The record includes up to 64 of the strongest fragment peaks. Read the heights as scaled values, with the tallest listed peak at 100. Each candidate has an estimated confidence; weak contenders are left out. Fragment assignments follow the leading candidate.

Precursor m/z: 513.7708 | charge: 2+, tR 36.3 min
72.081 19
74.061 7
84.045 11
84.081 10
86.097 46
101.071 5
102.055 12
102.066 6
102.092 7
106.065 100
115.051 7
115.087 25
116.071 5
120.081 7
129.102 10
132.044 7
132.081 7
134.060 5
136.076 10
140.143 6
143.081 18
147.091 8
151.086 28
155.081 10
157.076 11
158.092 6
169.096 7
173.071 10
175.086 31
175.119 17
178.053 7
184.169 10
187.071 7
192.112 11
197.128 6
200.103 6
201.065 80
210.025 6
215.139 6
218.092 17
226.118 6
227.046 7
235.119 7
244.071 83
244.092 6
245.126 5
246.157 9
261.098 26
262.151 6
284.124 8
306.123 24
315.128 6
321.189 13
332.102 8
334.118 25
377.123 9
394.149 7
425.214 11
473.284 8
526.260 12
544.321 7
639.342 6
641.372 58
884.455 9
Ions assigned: {"imm. E-H2O": 84.045, "imm. L/I": 86.097, "imm. E": 102.055, "a2+": 115.087, "b2+": 143.081, "y1-NH3+": 158.092, "y1+": 175.119, "b3+": 200.103, "PAG internal": 226.118, "GGE internal": 244.092, "y2+": 246.157, "GEP internal": 284.124, "AGGE internal": 315.128, "y7++": 321.189, "y5+": 473.284, "y6+": 544.321, "y7+": 641.372, "y10+": 884.455}
Proposed peptide: AAGGEPAGLGAR [firm, 99%]
Modifications: none
Error: +1.6 ppm
Cleavages seen: 7 of 11
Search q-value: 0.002
Protein: Aminomethyltransferase (gcvT, I7GD70)
Organism: Mycolicibacterium smegmatis
Neutral mass: 1025.527 Da
Order taken from the database: G4-E5, G8-G10

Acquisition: The origin of the sample is Mycolicibacterium smegmatis MC2 155. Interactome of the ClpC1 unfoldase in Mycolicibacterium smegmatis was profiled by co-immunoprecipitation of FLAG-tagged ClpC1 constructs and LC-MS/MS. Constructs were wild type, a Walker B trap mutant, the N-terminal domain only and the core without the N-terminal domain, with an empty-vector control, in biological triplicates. Conditions of this sample: strain: MC2155; treatment: anti-FLAG co-immunoprecipitation. The protease used was trypsin. Which instrument? Q Exactive.